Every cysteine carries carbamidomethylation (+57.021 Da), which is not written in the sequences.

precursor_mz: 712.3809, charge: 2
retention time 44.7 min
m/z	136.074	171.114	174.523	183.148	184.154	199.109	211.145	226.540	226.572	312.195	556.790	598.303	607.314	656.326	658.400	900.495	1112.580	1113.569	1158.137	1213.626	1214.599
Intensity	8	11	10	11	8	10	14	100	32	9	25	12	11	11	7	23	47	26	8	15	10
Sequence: LPTPDGGQEVIAAR
Confidence in the match: 0.90
Runners-up: none in contention
Chemical formula: C61H102N18O21
Precursor mass error: +0.4 ppm
Matched intensity: 48%
Bonds covered: 4 of 13
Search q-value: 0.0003
Protein match: Nudix hydrolase domain-containing protein (FOMPIDRAFT_1037232, S8E6M2)
Location: 164-177
Precursor neutral mass: 1422.747 Da
Order not fixed by the main ion series: L1-P2, P4-D5, G6-Q8, E9-R14
Ions assigned: internal PT-CO 171.114; a2 183.148; internal PT 199.109; b2 211.145; b3 312.195; y11²⁺ 556.790; y12-H2O²⁺ 598.303; y12²⁺ 607.314; y6 658.400; y9 900.495; y11 1112.580; y12 1213.626

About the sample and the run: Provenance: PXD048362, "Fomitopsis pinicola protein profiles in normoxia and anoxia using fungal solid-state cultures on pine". Species: Fomitopsis pinicola. Proteins were cut into peptides with trypsin. Data acquired on Orbitrap Exploris 480.